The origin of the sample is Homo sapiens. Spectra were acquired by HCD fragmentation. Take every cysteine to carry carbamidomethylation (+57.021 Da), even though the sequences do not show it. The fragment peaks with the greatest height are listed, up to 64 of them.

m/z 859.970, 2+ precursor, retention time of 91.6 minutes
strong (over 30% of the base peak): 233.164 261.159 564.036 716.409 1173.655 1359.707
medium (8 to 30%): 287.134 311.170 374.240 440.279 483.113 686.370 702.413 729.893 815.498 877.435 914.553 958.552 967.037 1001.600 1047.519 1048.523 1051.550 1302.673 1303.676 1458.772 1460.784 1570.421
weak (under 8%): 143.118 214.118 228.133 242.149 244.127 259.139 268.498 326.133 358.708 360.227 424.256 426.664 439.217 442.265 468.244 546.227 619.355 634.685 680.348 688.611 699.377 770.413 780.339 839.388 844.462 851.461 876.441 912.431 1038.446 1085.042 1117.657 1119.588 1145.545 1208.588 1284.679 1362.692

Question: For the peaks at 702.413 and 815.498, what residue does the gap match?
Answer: Measured gap 113.085 versus residue mass 113.084: a match to leucine or isoleucine (L/I).

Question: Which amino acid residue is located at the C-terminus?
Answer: K, lysine.

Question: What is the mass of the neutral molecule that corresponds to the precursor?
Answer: Neutral mass = 2 × (m/z − 1.00728) = 1717.925 Da.

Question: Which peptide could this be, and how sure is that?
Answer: FLVGEGDSVITQVLNK, 99%

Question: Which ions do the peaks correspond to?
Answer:
b(2)+ 261.159
y(13)+ 1359.707
a(2)+ 233.164
y(11)+ 1173.655
y(6)+ 702.413
b(14)+ 1458.772
y(7)+ 815.498
y(3)+ 374.240
y(8)+ 914.553
y(14)++ 729.893
y(9)+ 1001.600
y(12)+ 1302.673
parent-NH3++ 851.461
y(12)-H2O+ 1284.679
int(VITQ) 442.265
int(QV) 228.133
b(3)+ 360.227
y(13)++ 680.348
y(2)-NH3+ 244.127

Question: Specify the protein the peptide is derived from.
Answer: PC4 and SFRS1-interacting protein (PSIP1, O75475), residues 427 to 442.